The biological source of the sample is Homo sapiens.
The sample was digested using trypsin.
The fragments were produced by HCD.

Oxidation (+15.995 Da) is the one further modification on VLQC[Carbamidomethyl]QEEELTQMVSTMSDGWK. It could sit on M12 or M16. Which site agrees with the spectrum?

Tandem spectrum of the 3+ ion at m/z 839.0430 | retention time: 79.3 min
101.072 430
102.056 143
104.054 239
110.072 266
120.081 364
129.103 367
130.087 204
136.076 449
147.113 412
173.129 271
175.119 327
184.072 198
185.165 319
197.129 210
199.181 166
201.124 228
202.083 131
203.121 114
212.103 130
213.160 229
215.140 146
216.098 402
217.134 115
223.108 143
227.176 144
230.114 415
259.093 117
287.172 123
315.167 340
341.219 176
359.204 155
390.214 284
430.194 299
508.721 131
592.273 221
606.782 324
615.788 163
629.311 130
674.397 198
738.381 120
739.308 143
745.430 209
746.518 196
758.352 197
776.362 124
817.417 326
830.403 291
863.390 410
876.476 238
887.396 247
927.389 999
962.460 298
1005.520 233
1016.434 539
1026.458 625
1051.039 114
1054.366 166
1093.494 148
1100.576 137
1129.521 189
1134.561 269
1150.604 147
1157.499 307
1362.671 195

It is M16, and not M12, that fits y6+ at 739.308, y8+ at 927.389 and y9+ at 1026.458. The modification is placed on M16, which gives VLQC[Carbamidomethyl]QEEELTQMVSTM[Oxidation]SDGWK.

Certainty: 0.99
Fragment assignments: {"101.07": "imm. Q", "102.06": "imm. E", "104.05": "imm. M", "129.10": "y1-H2O+", "130.09": "y1-NH3+", "147.11": "y1+", "185.17": "a2+", "213.16": "b2+", "341.22": "b3+", "390.21": "y3+", "592.27": "y5+", "629.31": "b5+", "739.31": "y6+", "758.35": "b6+", "776.36": "y7-CH4SO+", "863.39": "y8-CH4SO+", "887.40": "b7+", "927.39": "y8+", "962.46": "y9-CH4SO+", "1016.43": "b8+", "1026.46": "y9+", "1093.49": "y10-CH4SO+", "1129.52": "b9+", "1157.50": "y10+"}